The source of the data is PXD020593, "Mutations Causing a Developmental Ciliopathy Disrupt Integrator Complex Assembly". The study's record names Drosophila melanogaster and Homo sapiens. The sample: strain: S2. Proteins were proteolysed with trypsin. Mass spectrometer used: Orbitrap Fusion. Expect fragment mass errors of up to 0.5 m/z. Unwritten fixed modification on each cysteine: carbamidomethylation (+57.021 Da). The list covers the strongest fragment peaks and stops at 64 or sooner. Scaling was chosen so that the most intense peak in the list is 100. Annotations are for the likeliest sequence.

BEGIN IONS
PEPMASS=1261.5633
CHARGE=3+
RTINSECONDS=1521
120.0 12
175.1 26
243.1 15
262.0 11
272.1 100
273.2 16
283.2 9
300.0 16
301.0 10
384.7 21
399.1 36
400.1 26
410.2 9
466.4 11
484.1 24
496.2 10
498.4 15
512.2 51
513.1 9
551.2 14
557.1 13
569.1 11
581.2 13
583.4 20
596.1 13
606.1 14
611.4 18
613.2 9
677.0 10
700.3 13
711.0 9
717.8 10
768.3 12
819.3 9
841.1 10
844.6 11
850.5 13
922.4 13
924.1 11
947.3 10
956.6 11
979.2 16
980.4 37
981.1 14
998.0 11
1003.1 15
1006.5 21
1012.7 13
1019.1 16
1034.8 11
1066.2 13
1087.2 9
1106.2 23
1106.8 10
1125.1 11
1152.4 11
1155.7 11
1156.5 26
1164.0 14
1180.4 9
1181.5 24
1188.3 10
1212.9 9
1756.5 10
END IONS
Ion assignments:
y1: 175.1
y2: 272.1
y5: 581.2
y23^2+: 1180.4
b6: 768.3
b34^2+: 1756.5
imm(F): 120.0
Proposed peptide: DIFDNYGEDGLKGGQPGPDGGGQPGAYTYQFHGDPR
Confidence in the match: 60%
Alternative assignments: -
Observed mass: 3781.668 Da